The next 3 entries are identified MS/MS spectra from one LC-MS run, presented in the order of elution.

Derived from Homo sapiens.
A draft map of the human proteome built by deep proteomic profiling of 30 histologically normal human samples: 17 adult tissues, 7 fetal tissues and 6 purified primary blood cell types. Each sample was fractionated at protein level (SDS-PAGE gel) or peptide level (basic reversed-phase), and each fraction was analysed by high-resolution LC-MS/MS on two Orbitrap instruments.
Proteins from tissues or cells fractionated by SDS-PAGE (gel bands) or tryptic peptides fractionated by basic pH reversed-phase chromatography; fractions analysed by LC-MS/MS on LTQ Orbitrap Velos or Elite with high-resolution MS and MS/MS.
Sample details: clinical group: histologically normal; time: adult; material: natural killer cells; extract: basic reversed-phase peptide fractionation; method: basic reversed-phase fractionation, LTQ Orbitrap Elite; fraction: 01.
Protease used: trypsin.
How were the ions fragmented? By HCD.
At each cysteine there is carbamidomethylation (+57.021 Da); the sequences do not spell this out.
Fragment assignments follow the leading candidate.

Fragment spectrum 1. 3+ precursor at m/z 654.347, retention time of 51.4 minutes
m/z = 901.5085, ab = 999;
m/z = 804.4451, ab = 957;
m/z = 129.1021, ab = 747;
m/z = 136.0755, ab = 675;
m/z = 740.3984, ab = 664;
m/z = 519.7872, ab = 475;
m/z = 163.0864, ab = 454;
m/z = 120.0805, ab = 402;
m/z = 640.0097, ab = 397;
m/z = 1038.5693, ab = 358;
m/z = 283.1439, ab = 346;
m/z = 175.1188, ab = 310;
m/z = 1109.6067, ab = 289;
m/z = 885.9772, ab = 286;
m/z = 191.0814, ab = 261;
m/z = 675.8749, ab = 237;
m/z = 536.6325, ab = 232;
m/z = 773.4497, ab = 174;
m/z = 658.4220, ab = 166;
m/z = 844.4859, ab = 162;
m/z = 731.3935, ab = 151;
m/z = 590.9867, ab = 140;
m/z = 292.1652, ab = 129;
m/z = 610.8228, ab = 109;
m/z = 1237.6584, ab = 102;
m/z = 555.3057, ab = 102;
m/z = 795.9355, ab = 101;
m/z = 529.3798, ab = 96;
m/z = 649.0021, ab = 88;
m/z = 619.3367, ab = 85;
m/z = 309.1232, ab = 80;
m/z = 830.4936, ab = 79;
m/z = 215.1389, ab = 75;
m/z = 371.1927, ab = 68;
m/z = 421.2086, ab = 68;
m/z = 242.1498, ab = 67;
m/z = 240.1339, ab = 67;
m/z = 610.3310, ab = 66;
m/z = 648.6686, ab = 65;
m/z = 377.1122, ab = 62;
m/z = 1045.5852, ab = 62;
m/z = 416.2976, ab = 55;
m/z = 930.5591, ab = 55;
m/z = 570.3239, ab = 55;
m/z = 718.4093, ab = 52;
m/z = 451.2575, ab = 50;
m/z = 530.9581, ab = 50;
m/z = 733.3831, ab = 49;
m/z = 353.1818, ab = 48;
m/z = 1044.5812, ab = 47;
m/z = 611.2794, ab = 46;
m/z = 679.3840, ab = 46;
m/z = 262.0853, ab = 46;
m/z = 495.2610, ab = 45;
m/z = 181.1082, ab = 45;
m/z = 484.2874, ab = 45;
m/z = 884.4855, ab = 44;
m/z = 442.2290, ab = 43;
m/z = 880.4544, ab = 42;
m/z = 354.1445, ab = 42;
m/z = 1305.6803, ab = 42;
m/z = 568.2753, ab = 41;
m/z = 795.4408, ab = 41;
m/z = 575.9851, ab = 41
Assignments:
mz,ion
120.0805,immonium F
136.0755,immonium Y
163.0864,a1
175.1188,y1
191.0814,b1
242.1498,int. LQ
292.1652,int. YK
353.1818,int. ELQ-H2O
354.1445,b2
371.1927,int. ELQ
416.2976,y3
421.2086,int. YKE
442.2290,int. ELQA
451.2575,y8++
519.7872,y9++
529.3798,y4
536.6325,y14+++
555.3057,y10++
590.9867,y15+++
610.3310,y11-H2O++
610.8228,y11-NH3++
611.2794,b4
619.3367,y11++
648.6686,prec-NH3+++
649.0021,prec-NH3+++ isotope
658.4220,y5
675.8749,y12++
731.3935,y13-H2O++
740.3984,y13++
773.4497,y6
795.4408,y14-H2O++
795.9355,y14-NH3++
804.4451,y14++
844.4859,y7
884.4855,y8-NH3
885.9772,y15++
901.5085,y8
1038.5693,y9
1109.6067,y10
1237.6584,y11
Peptide matches:
- [Carbamyl]-FYKELQAHGADELLKR (99%)
Neutral mass: 1960.019 Da

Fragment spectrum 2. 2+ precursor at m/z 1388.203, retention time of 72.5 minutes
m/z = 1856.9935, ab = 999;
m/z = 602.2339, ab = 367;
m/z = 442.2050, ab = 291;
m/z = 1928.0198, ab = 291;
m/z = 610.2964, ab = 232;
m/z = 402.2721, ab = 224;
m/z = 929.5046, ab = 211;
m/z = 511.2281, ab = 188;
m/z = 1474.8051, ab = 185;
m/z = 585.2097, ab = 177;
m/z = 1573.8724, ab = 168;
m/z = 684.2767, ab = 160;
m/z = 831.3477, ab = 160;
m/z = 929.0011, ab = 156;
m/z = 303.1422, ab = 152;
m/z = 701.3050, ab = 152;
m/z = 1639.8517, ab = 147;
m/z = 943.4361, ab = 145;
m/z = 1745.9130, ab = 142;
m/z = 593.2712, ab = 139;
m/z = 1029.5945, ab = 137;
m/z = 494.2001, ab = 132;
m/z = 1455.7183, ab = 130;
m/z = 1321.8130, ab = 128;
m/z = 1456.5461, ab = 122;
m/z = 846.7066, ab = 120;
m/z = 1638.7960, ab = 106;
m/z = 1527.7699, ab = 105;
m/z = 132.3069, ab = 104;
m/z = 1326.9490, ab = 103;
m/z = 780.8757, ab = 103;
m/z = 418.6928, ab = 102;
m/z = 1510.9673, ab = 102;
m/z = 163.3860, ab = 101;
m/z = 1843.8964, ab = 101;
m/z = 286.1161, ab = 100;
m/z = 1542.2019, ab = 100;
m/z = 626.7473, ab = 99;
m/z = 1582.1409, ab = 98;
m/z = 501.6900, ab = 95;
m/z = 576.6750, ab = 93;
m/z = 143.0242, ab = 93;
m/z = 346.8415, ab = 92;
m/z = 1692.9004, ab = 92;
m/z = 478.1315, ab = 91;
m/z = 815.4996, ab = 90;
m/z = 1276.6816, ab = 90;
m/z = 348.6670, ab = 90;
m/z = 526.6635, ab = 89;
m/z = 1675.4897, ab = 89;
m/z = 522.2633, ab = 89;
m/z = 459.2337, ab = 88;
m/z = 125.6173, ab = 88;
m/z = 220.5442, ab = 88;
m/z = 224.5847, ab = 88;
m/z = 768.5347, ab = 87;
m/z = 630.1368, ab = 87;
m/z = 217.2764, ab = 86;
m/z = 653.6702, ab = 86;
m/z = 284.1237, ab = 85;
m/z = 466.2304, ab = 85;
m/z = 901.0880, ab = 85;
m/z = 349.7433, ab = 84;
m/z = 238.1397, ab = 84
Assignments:
mz,ion
284.1237,int. PAD
286.1161,int. GNN
402.2721,y4
442.2050,b4
585.2097,b5-NH3
602.2339,b5
684.2767,b6-NH3
701.3050,b6
815.4996,y8
831.3477,b7-NH3
929.0011,y18++
929.5046,y18++ isotope
1029.5945,y10
1474.8051,y14
1573.8724,y15
1856.9935,y18
1928.0198,y19
Peptide matches:
- [Carbamyl]-LGNNCVFAPADVTSEKDVQTALALAK (90%)
Neutral mass: 2774.391 Da

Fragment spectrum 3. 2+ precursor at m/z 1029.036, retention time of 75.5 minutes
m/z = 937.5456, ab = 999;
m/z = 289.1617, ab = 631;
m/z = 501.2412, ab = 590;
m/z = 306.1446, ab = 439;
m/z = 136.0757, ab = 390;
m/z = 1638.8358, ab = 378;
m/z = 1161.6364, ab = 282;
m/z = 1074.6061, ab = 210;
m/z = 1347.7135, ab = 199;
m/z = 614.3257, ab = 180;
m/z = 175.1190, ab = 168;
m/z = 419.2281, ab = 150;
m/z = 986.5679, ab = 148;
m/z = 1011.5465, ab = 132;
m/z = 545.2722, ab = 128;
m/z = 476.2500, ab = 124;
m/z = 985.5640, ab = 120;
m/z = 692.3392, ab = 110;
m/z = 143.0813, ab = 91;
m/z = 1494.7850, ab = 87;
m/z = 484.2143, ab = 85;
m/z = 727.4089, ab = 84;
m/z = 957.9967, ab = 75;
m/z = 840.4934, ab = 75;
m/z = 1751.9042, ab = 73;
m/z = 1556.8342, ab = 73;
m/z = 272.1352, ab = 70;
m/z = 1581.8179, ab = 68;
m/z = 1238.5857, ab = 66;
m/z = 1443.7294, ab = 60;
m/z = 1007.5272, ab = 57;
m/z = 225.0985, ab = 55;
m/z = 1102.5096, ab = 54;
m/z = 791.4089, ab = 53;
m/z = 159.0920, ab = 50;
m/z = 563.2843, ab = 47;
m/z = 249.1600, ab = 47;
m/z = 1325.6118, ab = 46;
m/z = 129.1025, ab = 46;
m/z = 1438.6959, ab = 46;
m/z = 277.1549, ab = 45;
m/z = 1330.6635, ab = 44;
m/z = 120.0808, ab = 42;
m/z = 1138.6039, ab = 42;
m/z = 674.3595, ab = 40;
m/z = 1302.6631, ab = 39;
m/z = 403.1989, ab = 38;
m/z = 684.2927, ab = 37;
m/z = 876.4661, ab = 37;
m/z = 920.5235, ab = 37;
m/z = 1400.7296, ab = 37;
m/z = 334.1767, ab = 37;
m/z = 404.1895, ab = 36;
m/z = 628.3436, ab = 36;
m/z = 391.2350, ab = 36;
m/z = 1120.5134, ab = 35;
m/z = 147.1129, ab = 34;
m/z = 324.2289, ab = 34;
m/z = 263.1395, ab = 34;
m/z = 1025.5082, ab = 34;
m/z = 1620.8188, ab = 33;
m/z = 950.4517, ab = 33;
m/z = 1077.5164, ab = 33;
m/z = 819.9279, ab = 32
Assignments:
mz,ion
120.0808,immonium F
136.0757,immonium Y
143.0813,b1
159.0920,immonium W
175.1190,y1
225.0985,int. SH
249.1600,int. YI-CO
272.1352,y2-NH3
277.1549,int. YI
289.1617,y2
306.1446,b2
324.2289,int. PLL
334.1767,int. YIG
391.2350,a3
404.1895,y3
419.2281,b3
476.2500,b4
484.2143,y4-NH3
501.2412,y4
545.2722,b5-H2O
563.2843,b5
614.3257,y5
674.3595,y11++
692.3392,b6-H2O
727.4089,y6
791.4089,y13++
819.9279,y14++
840.4934,y7
876.4661,y15++
920.5235,y8-NH3
937.5456,y8
957.9967,y16++
1074.6061,y9
1102.5096,b9-H2O
1120.5134,b9
1161.6364,y10
1302.6631,a11
1330.6635,b11
1347.7135,y11
1443.7294,b12
1494.7850,y12
1556.8342,b13
1581.8179,y13
1620.8188,y14-H2O
1638.8358,y14
Peptide matches:
- [Carbamyl]-VYIGSFWSHPLLIPDNR (99%)
Neutral mass: 2056.057 Da